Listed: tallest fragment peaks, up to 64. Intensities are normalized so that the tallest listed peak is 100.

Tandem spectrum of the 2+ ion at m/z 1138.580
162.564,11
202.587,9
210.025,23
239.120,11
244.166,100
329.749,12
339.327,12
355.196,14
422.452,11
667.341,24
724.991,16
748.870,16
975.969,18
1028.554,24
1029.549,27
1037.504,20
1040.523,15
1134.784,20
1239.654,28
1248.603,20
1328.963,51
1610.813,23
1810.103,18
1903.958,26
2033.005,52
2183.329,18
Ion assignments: {"244.166": "y2 +PK", "667.341": "y5 +FFE", "1037.504": "y8 +PC(cam)I", "1248.603": "y10 +PN", "1028.554": "b9", "1239.654": "b11 +PN", "748.870": "b13++ +PC(cam)", "1903.958": "b16 +IFF", "2033.005": "b17 +E", "355.196": "y3-H2O", "1029.549": "b9 iso1"}
Peptide: GLLLSC(cam)IRDPNPC(cam)IFFEPK
Reliability: 90%
Close rivals: nothing close
PTMs: carbamidomethylation on C6 and carbamidomethylation on C13
Formula: C103H162N26O28S2
Backbone bonds with an ion: 6 of 18
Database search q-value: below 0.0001
Taxon: Caenorhabditis elegans

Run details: organism=Caenorhabditis elegans. Sample conditions: material: whole worms; extract: tryptic digest of worm lysate. The sample was digested using trypsin. The mass spectrometer was Q Exactive.